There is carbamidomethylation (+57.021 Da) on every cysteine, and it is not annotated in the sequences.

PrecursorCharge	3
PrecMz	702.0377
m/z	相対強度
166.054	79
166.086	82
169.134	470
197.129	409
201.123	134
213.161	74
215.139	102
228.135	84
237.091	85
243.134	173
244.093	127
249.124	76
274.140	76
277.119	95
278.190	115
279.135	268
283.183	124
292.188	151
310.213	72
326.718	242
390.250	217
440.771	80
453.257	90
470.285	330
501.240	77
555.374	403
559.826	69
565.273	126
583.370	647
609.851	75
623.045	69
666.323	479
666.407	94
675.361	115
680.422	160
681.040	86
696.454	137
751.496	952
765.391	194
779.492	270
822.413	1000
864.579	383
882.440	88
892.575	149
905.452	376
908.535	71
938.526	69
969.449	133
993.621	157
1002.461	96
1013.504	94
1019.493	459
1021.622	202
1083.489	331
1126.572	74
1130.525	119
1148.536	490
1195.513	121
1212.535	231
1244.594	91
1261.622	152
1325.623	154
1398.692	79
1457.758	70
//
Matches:
1. RGQKIPVIENM[+15.9949]GVTRDQF | 99%
PTMs: oxidation on M11; Monoisotopic mass: 2103.0895 Da; Precursor error: +0.8 ppm; Share of listed intensity explained: 80%; Backbone bonds with an ion: 12 of 17; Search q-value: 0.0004; Species: Caenorhabditis elegans; Measured neutral mass: 2103.091 Da; Order not fixed by the main ion series: R1-K4, R15-Q17
Peak assignments:
  166.086 y1
  169.134 int PV-CO
  197.129 int PV
  201.123 int VT
  213.161 int VI
  215.139 int IE-CO
  243.134 int IE
  244.093 int EN
  277.119 y2-NH3
  283.183 b5-H2O++
  292.188 b5++
  310.213 int IPV
  390.250 b7++
  453.257 b4-NH3
  470.285 b4
  501.240 int TRDQ
  555.374 a5
  559.826 b10-NH3++
  565.273 y4
  583.370 b5
  666.323 y5
  680.422 b6
  751.496 a7
  765.391 y6
  779.492 b7
  822.413 y7
  864.579 a8
  892.575 b8
  905.452 y8-CH4SO
  969.449 y8
  993.621 a9
  1019.493 y9-CH4SO
  1021.622 b9
  1083.489 y9
  1148.536 y10-CH4SO
  1195.513 y10-NH3
  1212.535 y10
  1261.622 y11-CH4SO
  1325.623 y11

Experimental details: The sample comes from Caenorhabditis elegans. Cleavage enzyme: chymotrypsin.